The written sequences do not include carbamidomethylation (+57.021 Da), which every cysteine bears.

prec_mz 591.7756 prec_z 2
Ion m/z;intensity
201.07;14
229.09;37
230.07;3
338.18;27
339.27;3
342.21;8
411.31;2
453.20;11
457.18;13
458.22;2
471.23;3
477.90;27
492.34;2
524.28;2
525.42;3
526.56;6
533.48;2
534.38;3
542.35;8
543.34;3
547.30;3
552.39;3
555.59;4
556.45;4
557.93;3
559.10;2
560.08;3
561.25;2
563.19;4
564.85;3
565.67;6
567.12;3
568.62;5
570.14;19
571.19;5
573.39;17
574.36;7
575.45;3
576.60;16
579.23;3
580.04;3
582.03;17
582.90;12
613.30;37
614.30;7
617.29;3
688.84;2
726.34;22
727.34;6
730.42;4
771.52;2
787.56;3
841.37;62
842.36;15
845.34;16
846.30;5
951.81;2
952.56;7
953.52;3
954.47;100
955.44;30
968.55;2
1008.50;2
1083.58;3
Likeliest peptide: VEIDLCDYR, probability 99%
Mods: only the fixed ones | Calculated mass: 1181.5387 Da | Cleavages seen: 8 of 8 | Order not shown by the fragments: none
Fragment assignments: 201.07 [a2] | 229.09 [b2] | 338.18 [y2] | 342.21 [b3] | 453.20 [y3] | 457.18 [b4] | 458.22 [b4 M+1] | 477.90 [y7++] | 552.39 [b5-H2O] | 613.30 [y4] | 614.30 [y4 M+1] | 726.34 [y5] | 727.34 [y5 M+1] | 730.42 [b6] | 841.37 [y6] | 842.36 [y6 M+1] | 845.34 [b7] | 846.30 [b7 M+1] | 954.47 [y7] | 955.44 [y7 M+1] | 1008.50 [b8] | 1083.58 [y8]

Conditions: The sample analysed here came from Mycobacterium tuberculosis variant bovis BCG. The sample: strain: BCG; material: membrane vesicles; extract: SDS-PAGE in-gel tryptic digest. Peptides were produced with trypsin as the protease. Instrument = LTQ Orbitrap Velos Pro. Low-resolution MS/MS; allow 0.5 m/z on fragment masses.